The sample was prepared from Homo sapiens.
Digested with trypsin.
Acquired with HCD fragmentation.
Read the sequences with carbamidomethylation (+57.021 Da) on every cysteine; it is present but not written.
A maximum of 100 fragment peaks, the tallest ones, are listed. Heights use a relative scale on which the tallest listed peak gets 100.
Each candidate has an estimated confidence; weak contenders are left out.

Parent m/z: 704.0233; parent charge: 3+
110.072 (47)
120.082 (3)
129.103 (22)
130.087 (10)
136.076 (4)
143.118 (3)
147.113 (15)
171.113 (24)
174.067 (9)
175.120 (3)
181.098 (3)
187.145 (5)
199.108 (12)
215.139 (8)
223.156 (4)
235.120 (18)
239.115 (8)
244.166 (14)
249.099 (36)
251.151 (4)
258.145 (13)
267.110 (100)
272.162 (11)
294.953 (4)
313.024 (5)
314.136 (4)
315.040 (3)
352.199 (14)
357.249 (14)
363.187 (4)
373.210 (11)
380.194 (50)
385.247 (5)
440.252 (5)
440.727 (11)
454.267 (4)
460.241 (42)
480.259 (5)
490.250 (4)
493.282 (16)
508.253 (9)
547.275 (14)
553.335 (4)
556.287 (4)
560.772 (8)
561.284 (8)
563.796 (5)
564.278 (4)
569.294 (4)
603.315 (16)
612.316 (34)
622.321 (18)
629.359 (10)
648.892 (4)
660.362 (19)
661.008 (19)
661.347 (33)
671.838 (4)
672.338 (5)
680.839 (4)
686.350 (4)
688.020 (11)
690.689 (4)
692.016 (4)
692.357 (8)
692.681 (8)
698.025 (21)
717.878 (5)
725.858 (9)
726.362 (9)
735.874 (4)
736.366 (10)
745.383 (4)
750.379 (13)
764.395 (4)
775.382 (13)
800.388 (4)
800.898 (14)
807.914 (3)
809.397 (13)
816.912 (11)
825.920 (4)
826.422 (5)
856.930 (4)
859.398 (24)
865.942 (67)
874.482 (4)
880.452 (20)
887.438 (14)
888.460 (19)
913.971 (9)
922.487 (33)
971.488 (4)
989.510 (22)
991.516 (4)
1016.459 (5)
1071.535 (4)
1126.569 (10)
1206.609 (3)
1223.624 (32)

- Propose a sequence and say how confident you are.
  [+42.0106]-SHILEQHPHTLDLSPSEK
Probability correct: 99%

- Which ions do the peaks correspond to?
  267.110 b2, 865.942 y15^2+, 380.194 b3, 110.072 immonium H, 460.241 y4, 249.099 b2-H2O, 612.316 y11^2+, 661.347 y17^3+ isotope, 922.487 y16^2+, 1223.624 y11, 989.510 y9, 129.103 y1-H2O, 698.025 parent-H2O^3+, 888.460 y8, 661.008 y17^3+, 660.362 y6, 622.321 b5, 235.120 HP internal, 493.282 b4, 603.315 y11-H2O^2+, 147.113 y1, 352.199 a3, 887.438 b7, 800.898 y14-NH3^2+, 547.275 y5, 258.145 y2-H2O, 775.382 y7, 809.397 y14^2+, 750.379 b6, 816.912 b14-H2O^2+, 736.366 y13-NH3^2+, 130.087 y1-NH3, 1126.569 y10, 726.362 b12^2+ isotope, 508.253 LEQH internal, 725.858 b12^2+, 913.971 y16-NH3^2+, 239.115 a2, 561.284 b9^2+, 215.139 TL internal, 563.796 y10^2+, 187.145 TL-CO internal, 672.338 y12-NH3^2+, 826.422 b14^2+ isotope, 856.930 y15-H2O^2+, 680.839 y12^2+, 735.874 y13-H2O^2+, 223.156 HI-CO internal, 971.488 y9-H2O, 671.838 y12-H2O^2+, 363.187 y3, 800.388 y14-H2O^2+, 825.920 b14^2+, 564.278 PHTLD internal, 314.136 PSE internal, 251.151 HI internal, 1206.609 y11-NH3